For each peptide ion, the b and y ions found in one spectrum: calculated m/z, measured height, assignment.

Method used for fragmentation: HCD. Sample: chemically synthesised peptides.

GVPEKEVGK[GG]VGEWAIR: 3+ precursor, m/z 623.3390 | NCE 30
BEGIN PEAKS
157.097	14 "b2"
175.119	6 "y1"
288.203	2 "y2"
359.240	6 "y3"
415.730	2 "y7 2+"
519.783	5 "b9 2+"
536.799	2 "y8 2+"
545.319	15 "y4"
565.309	10 "y9 2+"
614.844	1 "y10 2+"
640.330	3 "b6"
674.362	6 "y5"
731.383	56 "y6"
739.398	2 "b7"
743.412	17 "y12 2+"
807.934	11 "y13 2+"
830.452	22 "y7"
847.449	2 "b15 2+"
856.460	100 "y14 2+"
1038.558	2 "b9"
1072.590	1 "y8"
1129.611	7 "y9"
1228.680	5 "y10"
1357.722	2 "y11"
END PEAKS

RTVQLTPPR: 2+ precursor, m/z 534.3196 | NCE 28
BEGIN PEAKS
175.119	40 "y1"
272.172	5 "y2"
350.211	7 "b6 2+"
369.224	35 "y3"
470.272	9 "y4"
485.283	8 "b4"
583.356	9 "y5"
598.367	11 "b5"
699.415	100 "b6"
711.415	9 "y6"
810.483	16 "y7"
893.520	21 "b8"
911.531	55 "y8"
END PEAKS

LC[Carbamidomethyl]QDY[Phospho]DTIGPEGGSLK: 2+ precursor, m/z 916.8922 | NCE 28
BEGIN PEAKS
147.113	5 "y1"
260.197	6 "y2"
274.122	21 "b2"
347.229	2 "y3"
402.181	3 "b3"
461.272	16 "y5"
517.208	8 "b4"
687.367	29 "y7"
744.389	100 "y8"
760.237	3 "b5"
780.335	9 "y14 2+"
857.473	15 "y9"
860.350	13 "y15 2+"
875.264	6 "b6"
958.520	16 "y10"
976.312	10 "b7"
1073.547	13 "y11"
1089.396	7 "b8"
1316.577	10 "y12"
1431.604	18 "y13"
END PEAKS

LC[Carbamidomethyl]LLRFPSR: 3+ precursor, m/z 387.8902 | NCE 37
BEGIN PEAKS
175.119	83 "y1"
180.106	2 "y3 2+"
262.151	10 "y2"
274.122	49 "b2"
331.690	15 "y5 2+"
359.204	52 "y3"
387.206	11 "b3"
388.232	26 "y6 2+"
444.774	70 "y7 2+"
506.272	69 "y4"
524.790	100 "y8 2+"
662.373	15 "y5"
775.457	1 "y6"
END PEAKS

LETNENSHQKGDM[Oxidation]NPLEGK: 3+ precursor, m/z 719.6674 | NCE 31
BEGIN PEAKS
147.113	6 "y1"
204.134	27 "y2"
243.134	65 "b2"
333.177	13 "y3"
344.182	7 "b3"
543.314	17 "y5"
552.771	5 "y10 2+"
587.267	2 "b5"
616.801	4 "y11 2+"
657.357	2 "y6"
677.305	2 "b12 2+"
685.330	7 "y12 2+"
728.846	9 "y13 2+"
785.868	14 "y14 2+"
804.392	9 "y7"
807.844	5 "b14 2+"
850.389	14 "y15 2+"
856.371	14 "b15 2+"
907.410	31 "y16 2+"
912.913	6 "b16 2+"
919.419	2 "y8"
957.934	100 "y17 2+"
976.440	14 "y9"
977.434	11 "b17 2+"
1005.945	1 "b18 2+"
1022.455	29 "y18 2+"
1104.535	5 "y10"
1232.594	2 "y11"
END PEAKS